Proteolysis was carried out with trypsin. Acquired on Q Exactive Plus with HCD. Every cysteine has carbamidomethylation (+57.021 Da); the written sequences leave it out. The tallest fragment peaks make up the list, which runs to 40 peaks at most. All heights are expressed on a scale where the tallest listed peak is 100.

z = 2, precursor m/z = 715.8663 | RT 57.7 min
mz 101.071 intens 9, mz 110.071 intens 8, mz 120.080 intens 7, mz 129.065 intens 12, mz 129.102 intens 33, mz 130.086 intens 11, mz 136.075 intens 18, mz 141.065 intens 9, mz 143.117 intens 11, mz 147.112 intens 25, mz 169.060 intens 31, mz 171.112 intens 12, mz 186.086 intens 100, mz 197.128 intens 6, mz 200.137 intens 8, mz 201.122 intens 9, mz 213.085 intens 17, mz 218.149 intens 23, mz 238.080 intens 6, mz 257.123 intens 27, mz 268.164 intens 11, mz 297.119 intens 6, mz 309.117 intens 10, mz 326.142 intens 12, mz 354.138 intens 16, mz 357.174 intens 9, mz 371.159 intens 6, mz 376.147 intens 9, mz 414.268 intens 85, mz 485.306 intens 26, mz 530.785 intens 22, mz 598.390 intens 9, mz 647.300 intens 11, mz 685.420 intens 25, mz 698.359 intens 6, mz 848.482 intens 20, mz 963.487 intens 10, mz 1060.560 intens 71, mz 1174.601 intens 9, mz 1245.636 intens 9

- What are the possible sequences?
  GQANPDYSLAPVAK (very strong)

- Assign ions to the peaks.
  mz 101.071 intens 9 imm(Q), mz 110.071 intens 8 none, mz 120.080 intens 7 none, mz 129.065 intens 12 none, mz 129.102 intens 33 y1-H2O, mz 130.086 intens 11 y1-NH3, mz 136.075 intens 18 imm(Y), mz 141.065 intens 9 none, mz 143.117 intens 11 int VA-CO, mz 147.112 intens 25 y1, mz 169.060 intens 31 b2-NH3, mz 171.112 intens 12 int VA, mz 186.086 intens 100 b2, mz 197.128 intens 6 int PV, mz 200.137 intens 8 y2-H2O, mz 201.122 intens 9 y2-NH3, mz 213.085 intens 17 int PD, mz 218.149 intens 23 y2, mz 238.080 intens 6 none, mz 257.123 intens 27 b3, mz 268.164 intens 11 int APV, mz 297.119 intens 6 none, mz 309.117 intens 10 none, mz 326.142 intens 12 none, mz 354.138 intens 16 b4-NH3, mz 357.174 intens 9 none, mz 371.159 intens 6 none, mz 376.147 intens 9 int PDY, mz 414.268 intens 85 y4, mz 485.306 intens 26 y5, mz 530.785 intens 22 y10^2+, mz 598.390 intens 9 y6, mz 647.300 intens 11 int PDYSLA, mz 685.420 intens 25 y7, mz 698.359 intens 6 none, mz 848.482 intens 20 y8, mz 963.487 intens 10 none, mz 1060.560 intens 71 y10, mz 1174.601 intens 9 y11, mz 1245.636 intens 9 y12

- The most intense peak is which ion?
  The ion b2 accounts for m/z 186.086: the first 2 residues (GQ), charge 1+.